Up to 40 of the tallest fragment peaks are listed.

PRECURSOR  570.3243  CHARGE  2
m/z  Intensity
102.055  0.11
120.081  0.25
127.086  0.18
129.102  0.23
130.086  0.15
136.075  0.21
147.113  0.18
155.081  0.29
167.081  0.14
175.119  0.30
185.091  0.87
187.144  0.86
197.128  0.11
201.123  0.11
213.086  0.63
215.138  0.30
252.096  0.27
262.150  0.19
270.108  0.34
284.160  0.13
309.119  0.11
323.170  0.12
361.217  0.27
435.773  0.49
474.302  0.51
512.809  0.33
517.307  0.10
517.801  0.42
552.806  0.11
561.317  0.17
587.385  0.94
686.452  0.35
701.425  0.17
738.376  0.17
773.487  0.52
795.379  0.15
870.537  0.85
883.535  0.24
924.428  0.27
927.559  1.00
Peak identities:
m/z 175.119: y1
m/z 262.150: y2
m/z 361.217: y3
m/z 474.302: y4
m/z 587.385: y5
m/z 686.452: y6
m/z 773.487: y7
m/z 870.537: y8
m/z 435.773: y8++
m/z 927.559: y9
m/z 512.809: y10++
m/z 213.086: b2
m/z 270.108: b3
m/z 252.096: b3-H2O
m/z 185.091: a2
m/z 561.317: p-H2O++
m/z 127.086: internal PG-CO
m/z 155.081: internal PG
m/z 284.160: internal PSV
Rank 1: DPGPSVLLVSR
Confidence in the match: almost certain, 99%
Modified residues: none | Theoretical neutral mass: 1138.6346 Da | Matched intensity: 66% | Backbone bonds with an ion: 10 of 10 | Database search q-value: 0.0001 | Measured neutral mass: 1138.634 Da | Order taken from the database: none

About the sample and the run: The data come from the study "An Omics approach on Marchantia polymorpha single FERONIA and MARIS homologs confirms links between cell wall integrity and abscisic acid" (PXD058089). The biological source of the sample is Marchantia polymorpha. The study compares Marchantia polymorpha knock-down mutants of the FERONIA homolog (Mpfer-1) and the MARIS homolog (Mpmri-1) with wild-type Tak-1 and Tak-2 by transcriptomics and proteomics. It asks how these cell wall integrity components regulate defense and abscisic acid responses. Sample conditions: run type: fraction series; material: thallus with rhizoids; pooled conditions: Tak-1, Tak-2, Mpfer-1, Mpmri-1; extract: strong cation exchange fractionation; fraction: SCX fraction 5. Digestion: trypsin. Fragmentation by HCD; spectra measured on Q Exactive Plus.